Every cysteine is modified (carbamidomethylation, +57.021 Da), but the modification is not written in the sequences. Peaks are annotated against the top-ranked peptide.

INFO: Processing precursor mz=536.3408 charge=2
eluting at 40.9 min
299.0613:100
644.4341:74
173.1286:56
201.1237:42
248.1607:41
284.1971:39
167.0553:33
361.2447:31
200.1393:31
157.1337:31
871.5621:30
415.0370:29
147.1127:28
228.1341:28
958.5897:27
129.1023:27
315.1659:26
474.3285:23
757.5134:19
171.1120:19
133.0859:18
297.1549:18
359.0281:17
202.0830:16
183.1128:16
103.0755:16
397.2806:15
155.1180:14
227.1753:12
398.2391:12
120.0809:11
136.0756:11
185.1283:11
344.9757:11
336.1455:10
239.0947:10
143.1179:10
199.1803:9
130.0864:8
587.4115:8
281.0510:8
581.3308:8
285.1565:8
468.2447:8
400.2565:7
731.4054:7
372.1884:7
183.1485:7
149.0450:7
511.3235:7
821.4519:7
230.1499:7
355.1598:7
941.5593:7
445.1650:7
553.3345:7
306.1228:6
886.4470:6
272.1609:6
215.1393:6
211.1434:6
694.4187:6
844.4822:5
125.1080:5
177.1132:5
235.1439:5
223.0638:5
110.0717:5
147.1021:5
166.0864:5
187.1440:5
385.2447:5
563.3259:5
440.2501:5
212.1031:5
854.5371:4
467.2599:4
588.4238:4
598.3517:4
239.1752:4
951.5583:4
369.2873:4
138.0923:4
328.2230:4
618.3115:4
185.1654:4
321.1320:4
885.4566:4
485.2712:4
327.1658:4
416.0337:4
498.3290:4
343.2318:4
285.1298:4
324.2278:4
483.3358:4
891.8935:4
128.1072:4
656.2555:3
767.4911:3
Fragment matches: y6 (644.4341); a2 (173.1286); b2 (201.1237); y2 (248.1607); internal-LGI (284.1971); y3 (361.2447); y8 (871.5621); y1 (147.1127); y9 (958.5897); y1-H2O (129.1023); b3 (315.1659); y4 (474.3285); y7 (757.5134); b3-H2O (297.1549); b2-H2O (183.1128); internal-LGIL (397.2806); internal-NLGI (398.2391); y1-NH3 (130.0864); y5 (587.4115); b6-NH3 (581.3308); internal-NLG (285.1565); b5-NH3 (468.2447); internal-SNLG (372.1884); y2-H2O (230.1499); y9-NH3 (941.5593); b7-NH3 (694.4187); y8-NH3 (854.5371); b5-H2O (467.2599); b6 (598.3517); internal-LIT (328.2230); b5 (485.2712); y3-H2O (343.2318)
Candidate sequences:
1. LSNLGILITK - 99%
Mods: none
Elemental formula: C49H90N12O14
Precursor error: -2.7 ppm
Share of listed intensity explained: 47%
Bond coverage: 9 of 9
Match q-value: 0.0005
Neutral mass: 1070.667 Da
Order taken from the database: none

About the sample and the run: The protease here was trypsin. Note that the data were acquired on Q Exactive HF with HCD fragmentation.